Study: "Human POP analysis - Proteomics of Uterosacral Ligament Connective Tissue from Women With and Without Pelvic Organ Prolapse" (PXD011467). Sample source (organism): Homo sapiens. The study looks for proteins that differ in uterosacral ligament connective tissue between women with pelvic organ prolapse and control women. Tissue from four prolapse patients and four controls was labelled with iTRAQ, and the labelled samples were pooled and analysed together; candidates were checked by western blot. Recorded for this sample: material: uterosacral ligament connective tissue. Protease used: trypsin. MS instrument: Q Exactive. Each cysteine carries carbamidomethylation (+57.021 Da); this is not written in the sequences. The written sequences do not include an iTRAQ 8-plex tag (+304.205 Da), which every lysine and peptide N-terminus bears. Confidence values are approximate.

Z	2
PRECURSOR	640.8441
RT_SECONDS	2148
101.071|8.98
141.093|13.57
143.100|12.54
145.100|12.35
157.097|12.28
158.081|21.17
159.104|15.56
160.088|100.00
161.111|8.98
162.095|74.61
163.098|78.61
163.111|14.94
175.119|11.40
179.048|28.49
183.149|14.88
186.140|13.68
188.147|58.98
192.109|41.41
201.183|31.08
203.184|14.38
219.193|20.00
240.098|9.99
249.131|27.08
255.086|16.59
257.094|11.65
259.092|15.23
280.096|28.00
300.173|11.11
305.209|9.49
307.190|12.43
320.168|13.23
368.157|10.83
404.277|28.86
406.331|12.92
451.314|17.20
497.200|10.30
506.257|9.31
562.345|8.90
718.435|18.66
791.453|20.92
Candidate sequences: {"VTGTQPITC": 0.60, "none of these": 0.40}
Observed mass: 1279.674 Da
Explained peaks:
* 179.048 = y1
* 280.096 = y2
* 404.277 = b1
* 562.345 = b3
* 791.453 = b5
* 101.071 = imm. Q
* 305.209 = intact tag